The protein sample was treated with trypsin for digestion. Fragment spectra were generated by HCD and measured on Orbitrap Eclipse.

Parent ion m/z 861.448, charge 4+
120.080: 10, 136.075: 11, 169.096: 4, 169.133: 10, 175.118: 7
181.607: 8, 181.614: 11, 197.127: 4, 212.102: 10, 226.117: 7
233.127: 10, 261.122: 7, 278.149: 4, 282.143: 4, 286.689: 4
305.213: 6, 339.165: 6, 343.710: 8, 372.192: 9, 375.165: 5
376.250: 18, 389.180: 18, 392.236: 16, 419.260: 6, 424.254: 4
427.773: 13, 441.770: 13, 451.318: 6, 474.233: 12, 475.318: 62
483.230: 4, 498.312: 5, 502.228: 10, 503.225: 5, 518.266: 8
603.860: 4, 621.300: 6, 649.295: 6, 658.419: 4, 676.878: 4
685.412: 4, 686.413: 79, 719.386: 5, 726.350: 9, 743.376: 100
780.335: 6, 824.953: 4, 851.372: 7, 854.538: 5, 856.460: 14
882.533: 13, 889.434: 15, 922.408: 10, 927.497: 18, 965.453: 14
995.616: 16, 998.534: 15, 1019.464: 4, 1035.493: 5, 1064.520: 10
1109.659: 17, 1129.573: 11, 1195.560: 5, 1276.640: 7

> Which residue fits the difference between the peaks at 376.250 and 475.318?
The interval measures 99.068 and matches valine (V), residue mass 99.068.

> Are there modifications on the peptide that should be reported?
Yes, list a TMTpro tag on the N-terminus.

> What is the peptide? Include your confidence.
(+304.21)-AVPNPVINPYQPAPPSGYFMAAIPQTQNR [confident]

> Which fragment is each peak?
[(120.080, "F immonium"), (136.075, "Y immonium"), (169.096, "internal-PA"), (169.133, "internal-VP-CO"), (175.118, "y1"), (197.127, "internal-VP"), (212.102, "internal-PN"), (226.117, "internal-QP"), (233.127, "internal-PY-CO"), (261.122, "internal-PY"), (282.143, "internal-PPS"), (305.213, "tag ion"), (339.165, "internal-PPSG"), (372.192, "y6++"), (375.165, "internal-NPY"), (376.250, "b1"), (389.180, "internal-PYQ"), (424.254, "internal-NPVI"), (475.318, "b2"), (502.228, "internal-PPSGY"), (503.225, "internal-NPYQ"), (518.266, "y4"), (649.295, "internal-PPSGYF"), (658.419, "a4"), (686.413, "b4"), (726.350, "y6-NH3"), (743.376, "y6"), (854.538, "a6"), (856.460, "y7"), (882.533, "b6"), (889.434, "y16++"), (927.497, "y8"), (995.616, "b7"), (998.534, "y9"), (1109.659, "b8"), (1129.573, "y10"), (1276.640, "y11")]

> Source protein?
Polyadenylate-binding protein 1 (PABPC1, P11940), residues 391 to 419.

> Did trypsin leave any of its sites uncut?
None present.